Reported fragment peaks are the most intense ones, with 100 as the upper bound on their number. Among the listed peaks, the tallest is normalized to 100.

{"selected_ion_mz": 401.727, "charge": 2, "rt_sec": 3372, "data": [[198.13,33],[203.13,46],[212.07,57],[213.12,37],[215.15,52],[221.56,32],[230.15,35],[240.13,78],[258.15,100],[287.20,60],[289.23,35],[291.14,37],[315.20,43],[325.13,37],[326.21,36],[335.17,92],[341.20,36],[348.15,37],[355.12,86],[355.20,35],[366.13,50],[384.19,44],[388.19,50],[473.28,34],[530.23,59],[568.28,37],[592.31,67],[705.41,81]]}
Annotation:
  335.17 y3
  592.31 y6
  705.41 y7
  355.20 b4
Peptide matches:
  PISGLMGK, 98%
PTMs: none | Calculated mass: 801.4419 Da | Intensity explained: 19% | Bond coverage: 4 of 7 | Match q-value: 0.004 | Measured neutral mass: 801.439 Da | Cleavage: one end was not made by the enzyme

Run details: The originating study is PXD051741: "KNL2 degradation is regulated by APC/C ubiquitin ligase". The sample was prepared from Arabidopsis thaliana. Recorded for this sample: extract: IgG bead affinity purification, in-gel tryptic digest. Protease for the digest: trypsin. Mass spectrometer: maXis.